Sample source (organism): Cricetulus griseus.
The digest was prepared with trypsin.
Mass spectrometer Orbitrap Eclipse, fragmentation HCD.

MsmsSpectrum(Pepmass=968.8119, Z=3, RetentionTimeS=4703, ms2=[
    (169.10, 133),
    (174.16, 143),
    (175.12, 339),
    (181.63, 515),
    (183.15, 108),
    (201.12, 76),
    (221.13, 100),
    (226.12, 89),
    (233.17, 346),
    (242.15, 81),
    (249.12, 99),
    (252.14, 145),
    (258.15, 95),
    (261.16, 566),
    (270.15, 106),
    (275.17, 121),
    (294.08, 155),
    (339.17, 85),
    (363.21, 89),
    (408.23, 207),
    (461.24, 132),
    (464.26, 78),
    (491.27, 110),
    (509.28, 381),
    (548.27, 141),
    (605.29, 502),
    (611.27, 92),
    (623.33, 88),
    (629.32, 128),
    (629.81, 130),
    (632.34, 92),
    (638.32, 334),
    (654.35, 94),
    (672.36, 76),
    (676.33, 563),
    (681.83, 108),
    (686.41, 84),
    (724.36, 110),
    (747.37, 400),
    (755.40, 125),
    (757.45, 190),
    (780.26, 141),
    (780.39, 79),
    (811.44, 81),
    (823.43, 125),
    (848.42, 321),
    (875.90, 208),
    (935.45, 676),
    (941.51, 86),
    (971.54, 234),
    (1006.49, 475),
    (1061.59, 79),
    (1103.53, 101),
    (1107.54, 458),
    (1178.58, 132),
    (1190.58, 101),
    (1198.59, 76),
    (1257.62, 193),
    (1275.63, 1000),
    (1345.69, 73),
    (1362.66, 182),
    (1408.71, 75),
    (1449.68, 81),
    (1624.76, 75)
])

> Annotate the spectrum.
275.17,y2 +QK
461.24,y4 +GE
548.27,y5 +S
605.29,y6 +G
676.33,y7 +A
747.37,y8 +A
848.42,y9 +T
935.45,y10 +S
1006.49,y11 +A
1107.54,y12 +T
1178.58,y13 +A
1275.63,y14 +P
638.32,y14^2
1362.66,y15 +S
681.83,y15^2
1449.68,y16 +S
1198.59,y26^2
261.16,b2 +FL
408.23,b3 +F
509.28,b4 +T
258.15,y2-NH3
1257.62,y14-H2O
629.32,y14-H2O^2
491.27,b4-H2O
1061.59,b10-H2O
233.17,a2
169.10,PA internal
201.12,LS internal
221.13,FT-CO internal
249.12,FT internal
252.14,PAT-H2O internal
270.15,PAT internal
629.81,y14-H2O^2 isotope

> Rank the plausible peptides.
FLFTPLSTTATTSSSSPATASTAAGSGEQK [firm]